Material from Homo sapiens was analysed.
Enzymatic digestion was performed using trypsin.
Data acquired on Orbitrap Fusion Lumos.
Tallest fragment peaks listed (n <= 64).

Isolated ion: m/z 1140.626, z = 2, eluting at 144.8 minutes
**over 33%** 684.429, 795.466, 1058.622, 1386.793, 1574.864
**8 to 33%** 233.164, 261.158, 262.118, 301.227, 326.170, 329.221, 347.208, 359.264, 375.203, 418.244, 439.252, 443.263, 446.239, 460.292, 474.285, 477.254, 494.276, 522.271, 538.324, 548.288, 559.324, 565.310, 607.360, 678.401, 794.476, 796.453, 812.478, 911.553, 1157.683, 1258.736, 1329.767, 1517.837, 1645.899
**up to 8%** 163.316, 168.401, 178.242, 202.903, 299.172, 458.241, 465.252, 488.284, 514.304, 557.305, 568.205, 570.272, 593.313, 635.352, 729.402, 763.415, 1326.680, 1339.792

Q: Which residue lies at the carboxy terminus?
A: Lysine, i.e. K.

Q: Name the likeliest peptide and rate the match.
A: FLFGGLAGMGATVFVQPLDLVK
How sure: 0.99
Next best: none

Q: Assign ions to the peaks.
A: y6 684.429 | y13 1386.793 | y15 1574.864 | y9 1058.622 | y7-NH3 795.466 | y11 1258.736 | y16 1645.899 | a2 233.164 | internal PLD 326.170 | y10 1157.683 | b2 261.158 | internal PLDL 439.252 | y7 812.478 | y14 1517.837 | y12 1329.767 | y7-H2O 794.476 | internal PLDLV 538.324 | internal FVQ 375.203 | a6 607.360 | y8 911.553 | y3 359.264 | internal FGG 262.118 | y4 474.285 | a5 494.276 | b5 522.271 | b8 763.415 | b4 465.252 | b6 635.352 | internal GGLA 299.172

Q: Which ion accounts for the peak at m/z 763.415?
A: m/z 763.415 is identified as b8, representing the first 8 residues (FLFGGLAG), charge 1+.